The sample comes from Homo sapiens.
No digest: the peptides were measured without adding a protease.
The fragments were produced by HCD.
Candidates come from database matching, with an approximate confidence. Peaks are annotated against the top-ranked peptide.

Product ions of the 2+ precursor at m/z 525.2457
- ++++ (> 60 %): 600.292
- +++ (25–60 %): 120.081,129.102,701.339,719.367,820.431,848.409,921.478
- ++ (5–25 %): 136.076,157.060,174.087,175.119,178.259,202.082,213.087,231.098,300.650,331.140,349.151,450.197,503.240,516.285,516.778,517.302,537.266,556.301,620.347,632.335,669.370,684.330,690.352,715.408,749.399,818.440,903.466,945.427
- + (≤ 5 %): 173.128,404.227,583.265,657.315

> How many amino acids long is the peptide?
Its length is 9 residues.

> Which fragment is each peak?
175.119 (y(1)+) | 503.240 (y(4)+) | 600.292 (y(5)+) | 300.650 (y(5)++) | 701.339 (y(6)+) | 848.409 (y(7)+) | 202.082 (b(2)+) | 349.151 (b(3)+) | 450.197 (b(4)+) | 583.265 (y(5)-NH3+) | 331.140 (b(3)-H2O+) | 174.087 (a(2)+) | 120.081 (imm F)

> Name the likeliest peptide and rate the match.
NSFTPPCQR (confident)

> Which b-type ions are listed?
b2, b3 and b4.

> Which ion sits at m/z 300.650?
You are looking at y(5)++ at m/z 300.650, which corresponds to the last 5 residues (PPCQR), charge 2+.

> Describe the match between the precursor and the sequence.
+0.8 ppm, based on a calculated m/z of 525.2453.

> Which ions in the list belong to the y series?
y1, y4, y5, y6 and y7.